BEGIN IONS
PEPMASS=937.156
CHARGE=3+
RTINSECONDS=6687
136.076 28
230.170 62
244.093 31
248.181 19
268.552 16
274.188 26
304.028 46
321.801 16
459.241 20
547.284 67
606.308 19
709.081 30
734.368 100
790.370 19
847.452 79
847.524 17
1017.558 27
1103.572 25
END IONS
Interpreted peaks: y2 at 274.19, y5 at 547.28, y7 at 790.37, y10 at 1103.57, b2 at 459.24, b3 at 606.31, b4 at 734.37, b5 at 847.45, b7 at 1017.56, int(QD) at 244.09, Y immonium at 136.08, tag ion at 230.17
Matches:
1. [+229.1629]-NDFQLIGIQDGYLSLLQDSGEVR (90%)
Modified residues: a TMT 6/10/11-plex tag on the N-terminus; Chemical formula: C121[13C]4H198N31[15N]O41; Calculated mass: 2808.4497 Da; Explained intensity: 78%; Bond coverage: 9 of 22; From protein: Eukaryotic translation initiation factor 5A-1 (Eif5a, P63242); Taxon: Mus musculus; Measured neutral mass: 2808.446 Da; Order taken from the database: N1-D2, I6-G7, I8-L13, S14-L16, Q17-D18, S19-E21, V22-R23

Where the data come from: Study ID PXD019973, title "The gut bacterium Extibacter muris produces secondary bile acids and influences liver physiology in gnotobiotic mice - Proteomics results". The sample analysed here came from Mus musculus. Proteins were proteolysed with trypsin. Note that the instrument was Q Exactive HF.